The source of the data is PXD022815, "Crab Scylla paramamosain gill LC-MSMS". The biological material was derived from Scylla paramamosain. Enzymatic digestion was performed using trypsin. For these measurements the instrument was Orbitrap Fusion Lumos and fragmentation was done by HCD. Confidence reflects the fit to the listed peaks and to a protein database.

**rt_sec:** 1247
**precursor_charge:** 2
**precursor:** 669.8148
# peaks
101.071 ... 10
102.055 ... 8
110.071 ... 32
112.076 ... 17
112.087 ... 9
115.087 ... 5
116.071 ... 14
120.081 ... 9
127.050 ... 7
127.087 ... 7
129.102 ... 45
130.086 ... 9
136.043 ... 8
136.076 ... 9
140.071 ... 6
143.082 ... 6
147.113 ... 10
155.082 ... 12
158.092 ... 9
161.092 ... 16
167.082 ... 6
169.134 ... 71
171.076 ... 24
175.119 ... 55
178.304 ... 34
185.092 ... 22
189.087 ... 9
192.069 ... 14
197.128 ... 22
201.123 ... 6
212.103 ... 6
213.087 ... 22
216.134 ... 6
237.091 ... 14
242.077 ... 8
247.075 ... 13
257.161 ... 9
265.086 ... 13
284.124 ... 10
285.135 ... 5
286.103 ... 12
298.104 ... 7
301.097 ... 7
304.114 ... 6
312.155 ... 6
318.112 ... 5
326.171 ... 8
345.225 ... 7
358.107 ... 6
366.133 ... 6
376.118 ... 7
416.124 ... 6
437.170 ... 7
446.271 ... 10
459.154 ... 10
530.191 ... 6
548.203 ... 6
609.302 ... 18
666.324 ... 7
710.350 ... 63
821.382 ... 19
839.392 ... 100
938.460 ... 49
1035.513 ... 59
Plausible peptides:
- TSDPVETM[+31.9898]TAVR: 0.90
Modified residues: dioxidation on M8
Chemical formula: C53H91N15O23S
Theoretical neutral mass: 1337.6133 Da
Matched intensity: 65%
Bonds covered: 9 of 11
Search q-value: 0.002
Protein's organism: Scylla paramamosain
Observed mass: 1337.615 Da
Order taken from the database: T1-S2, A10-V11
Fragment matches: y7 839.392, int PV-CO 169.134, y6 710.350, y9 1035.513, y1 175.119, y8 938.460, b2-H2O 171.076, int DP 213.087, int DP-CO 185.092, int PV 197.128, y7-H2O 821.382, y5 609.302, a2 161.092, int TM[+31.9898]-CO 237.091, int TM[+31.9898]-H2O 247.075, int TM[+31.9898] 265.086, b3-H2O 286.103, y4 446.271, y1-NH3 158.092, imm R-NH3 112.087, b2 189.087, y2-NH3 257.161, int PVE 326.171, imm E 102.055, int TM[+31.9898]TA 437.170, y3 345.225, int TM[+31.9898]T 366.133, int DPV 312.155, b3 304.114